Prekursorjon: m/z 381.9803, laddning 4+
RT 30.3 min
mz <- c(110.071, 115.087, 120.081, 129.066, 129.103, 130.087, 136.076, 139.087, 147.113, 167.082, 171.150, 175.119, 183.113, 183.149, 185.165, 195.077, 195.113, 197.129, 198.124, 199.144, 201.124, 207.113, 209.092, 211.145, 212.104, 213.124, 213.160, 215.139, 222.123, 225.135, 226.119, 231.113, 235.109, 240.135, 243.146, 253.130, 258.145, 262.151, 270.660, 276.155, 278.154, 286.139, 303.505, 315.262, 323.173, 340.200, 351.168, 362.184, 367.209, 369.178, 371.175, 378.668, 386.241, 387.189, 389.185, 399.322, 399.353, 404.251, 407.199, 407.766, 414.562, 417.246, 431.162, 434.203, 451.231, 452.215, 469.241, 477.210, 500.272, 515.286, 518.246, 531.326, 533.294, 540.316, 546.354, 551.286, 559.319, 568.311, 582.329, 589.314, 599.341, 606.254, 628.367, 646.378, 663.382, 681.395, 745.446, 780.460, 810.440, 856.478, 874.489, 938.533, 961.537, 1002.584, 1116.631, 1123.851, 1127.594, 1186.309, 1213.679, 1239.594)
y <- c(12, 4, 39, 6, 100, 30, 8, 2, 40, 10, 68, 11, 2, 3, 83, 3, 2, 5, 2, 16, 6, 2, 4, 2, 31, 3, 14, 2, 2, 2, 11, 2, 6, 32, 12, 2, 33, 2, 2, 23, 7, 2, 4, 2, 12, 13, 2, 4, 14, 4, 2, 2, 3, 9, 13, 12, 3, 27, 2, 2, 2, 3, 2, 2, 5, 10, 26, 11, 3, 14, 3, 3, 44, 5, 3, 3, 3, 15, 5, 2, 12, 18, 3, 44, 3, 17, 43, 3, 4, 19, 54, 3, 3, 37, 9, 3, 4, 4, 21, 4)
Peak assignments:
147.113  y1
276.155  y2
404.251  y3
533.294  y4
646.378  y5
745.446  y6
874.489  y7
1002.584  y8
1116.631  y9
1213.679  y10
199.144  b2
780.460  b7
129.103  y1-H2O
130.087  y1-NH3
258.145  y2-H2O
386.241  y3-H2O
515.286  y4-H2O
628.367  y5-H2O
856.478  y7-H2O
681.395  b12-NH3(2+)
171.150  a2
183.149  int. LP-CO
185.165  int. VL-CO
211.145  int. LP
212.104  int. PN
213.160  int. VL
243.146  int. NK
340.200  int. PNK
369.178  int. EKE-H2O
387.189  int. EKE
469.241  int. PNKE
500.272  int. IEKE
568.311  int. PNKEV
What it could be:
1. VVLPNKEVIEKEK (confidence 99%)
Modified residues: none
Monoisotopic mass: 1523.8923 Da
Precursor error: -0.1 ppm
Matched intensity: 69%
Bonds covered: 11 of 12
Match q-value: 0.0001

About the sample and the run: The sample material stems from Schistosoma mansoni. Experimental condition: material: esophageal fragment; time: adult, 45 days after mouse infection. Digestion enzyme: trypsin.